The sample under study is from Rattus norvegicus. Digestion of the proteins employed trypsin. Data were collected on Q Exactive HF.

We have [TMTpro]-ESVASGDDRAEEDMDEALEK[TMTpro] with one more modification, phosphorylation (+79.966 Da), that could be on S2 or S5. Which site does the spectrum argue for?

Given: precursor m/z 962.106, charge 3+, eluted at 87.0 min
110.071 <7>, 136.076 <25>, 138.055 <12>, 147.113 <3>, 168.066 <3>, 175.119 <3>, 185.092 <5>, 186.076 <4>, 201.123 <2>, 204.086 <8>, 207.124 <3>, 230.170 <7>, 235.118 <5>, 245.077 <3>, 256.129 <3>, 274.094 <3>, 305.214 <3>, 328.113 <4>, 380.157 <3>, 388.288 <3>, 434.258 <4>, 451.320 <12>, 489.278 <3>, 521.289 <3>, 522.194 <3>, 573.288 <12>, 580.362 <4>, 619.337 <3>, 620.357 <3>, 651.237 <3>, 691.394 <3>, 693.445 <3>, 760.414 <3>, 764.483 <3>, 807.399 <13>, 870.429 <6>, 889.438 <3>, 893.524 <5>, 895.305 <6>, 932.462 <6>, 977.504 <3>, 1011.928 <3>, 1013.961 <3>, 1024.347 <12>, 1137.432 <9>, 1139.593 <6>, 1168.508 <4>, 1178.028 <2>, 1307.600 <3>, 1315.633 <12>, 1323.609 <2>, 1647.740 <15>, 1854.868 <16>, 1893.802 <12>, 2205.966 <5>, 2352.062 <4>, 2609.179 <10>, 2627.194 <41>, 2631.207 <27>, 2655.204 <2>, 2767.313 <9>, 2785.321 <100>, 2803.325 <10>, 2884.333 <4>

Site assignment: S5 ([TMTpro]-ESVAS[Phospho]GDDRAEEDMDEALEK[TMTpro]). The ions b2 at 521.289, b3 at 620.357 and b4 at 691.394 fit S5 and not S2.

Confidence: 99%
Matched peaks: 1854.868 is y13; 1647.740 is b13-H3PO4; 1893.802 is b15-H3PO4; 451.320 is y1; 1139.593 is y7; 932.462 is b7-H3PO4; 870.429 is y12(2+); 893.524 is y5; 580.362 is y2; 1168.508 is b19-H3PO4(2+); 434.258 is b1; 305.214 is whole tag; 693.445 is y3; 691.394 is b4; 620.357 is b3; 760.414 is b5-H3PO4; 1013.961 is y15(2+); 764.483 is y4; 1011.928 is b16-H3PO4(2+); 521.289 is b2